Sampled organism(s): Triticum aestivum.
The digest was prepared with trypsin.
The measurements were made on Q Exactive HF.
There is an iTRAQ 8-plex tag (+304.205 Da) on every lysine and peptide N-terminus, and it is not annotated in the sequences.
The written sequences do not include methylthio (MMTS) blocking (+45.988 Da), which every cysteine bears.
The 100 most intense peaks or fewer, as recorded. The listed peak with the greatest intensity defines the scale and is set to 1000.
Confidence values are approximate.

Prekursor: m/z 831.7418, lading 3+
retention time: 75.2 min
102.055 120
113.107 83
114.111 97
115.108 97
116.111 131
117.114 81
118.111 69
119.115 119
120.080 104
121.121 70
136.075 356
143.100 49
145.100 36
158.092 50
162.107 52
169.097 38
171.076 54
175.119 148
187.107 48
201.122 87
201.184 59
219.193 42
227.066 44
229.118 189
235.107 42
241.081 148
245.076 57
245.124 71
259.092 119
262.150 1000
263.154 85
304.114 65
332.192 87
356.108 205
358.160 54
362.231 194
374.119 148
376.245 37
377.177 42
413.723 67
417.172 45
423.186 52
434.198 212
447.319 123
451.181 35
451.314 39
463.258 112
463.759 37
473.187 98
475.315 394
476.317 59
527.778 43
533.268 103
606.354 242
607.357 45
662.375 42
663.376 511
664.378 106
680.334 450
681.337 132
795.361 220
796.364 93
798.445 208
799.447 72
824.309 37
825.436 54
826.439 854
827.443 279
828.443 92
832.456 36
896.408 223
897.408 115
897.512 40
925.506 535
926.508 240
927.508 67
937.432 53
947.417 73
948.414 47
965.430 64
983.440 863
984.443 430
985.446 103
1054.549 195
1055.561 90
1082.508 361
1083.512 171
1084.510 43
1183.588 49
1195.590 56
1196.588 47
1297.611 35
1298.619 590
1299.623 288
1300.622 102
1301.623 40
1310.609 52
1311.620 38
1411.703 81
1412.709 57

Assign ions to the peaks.
- 262.150: y2+
- 983.440: y9+
- 826.439: b5+
- 1298.619: b9+
- 925.506: b6+
- 663.376: b4+
- 680.334: y6+
- 984.443: y9+ isotope
- 475.315: b2+
- 1082.508: y10+
- 136.075: Y immonium
- 1299.623: b9+ isotope
- 827.443: b5+ isotope
- 606.354: b3+
- 926.508: b6+ isotope
- 896.408: y8+
- 795.361: y7+
- 434.198: y4+
- 798.445: a5+
- 356.108: int. EED-H2O
- 1054.549: b7+
- 362.231: b1+
- 229.118: int. VE
- 1083.512: y10+ isotope
- 175.119: y1+
- 241.081: int. EE-H2O
- 374.119: int. EED
- 681.337: y6+ isotope
- 116.111: reporter
- 447.319: a2+
- 102.055: E immonium
- 119.115: reporter
- 259.092: int. EE
- 897.408: y8+ isotope
- 664.378: b4+ isotope
- 985.446: y9+ 2nd isotope
- 533.268: y5+
- 1300.622: b9+ 2nd isotope
- 473.187: int. VEED
- 114.111: reporter
- 115.108: reporter
- 796.364: y7+ isotope
- 828.443: b5+ 2nd isotope
- 1055.561: b7+ isotope
- 201.122: int. VE-CO
- 263.154: y2+ isotope
- 113.107: reporter
- 1411.703: b10+
- 117.114: reporter
- 799.447: a5+ isotope
- 245.124: y2-NH3+
- 121.121: reporter
- 118.111: reporter
- 927.508: b6+ 2nd isotope
- 304.114: int. STD
- 965.430: y9-H2O+
- 476.317: b2+ isotope
- 245.076: int. ED
- 1412.709: b10+ isotope
- 1195.590: y11+
- 358.160: int. VEE
- 1310.609: y12+
- 158.092: y1-NH3+
- 1183.588: b8+
- 187.107: int. VS
- 1196.588: y11+ isotope
- 417.172: y4-NH3+
- 607.357: b3+ isotope
- 227.066: int. ED-H2O
- 1084.510: y10+ 2nd isotope
- 377.177: y3+
- 897.512: a6+
- 1301.623: b9+ 3rd isotope
- 169.097: int. VS-H2O
- 1311.620: y12+ isotope
- 451.181: int. STDF

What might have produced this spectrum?
GIMGYVEEDLVSTDFVGDSR
Estimated probability: 99%
Alternative assignments: n/a

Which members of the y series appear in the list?
y1, y2, y3, y4, y5, y6, y7, y8, y9, y10, y11 and y12.

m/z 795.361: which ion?
Assignment for m/z 795.361: y7+, i.e. the last 7 residues (DFVGDSR), charge 1+.

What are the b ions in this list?
b1, b2, b3, b4, b5, b6, b7, b8, b9 and b10.

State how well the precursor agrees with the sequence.
The calculated m/z comes out at 831.7422, for an error of -0.5 ppm.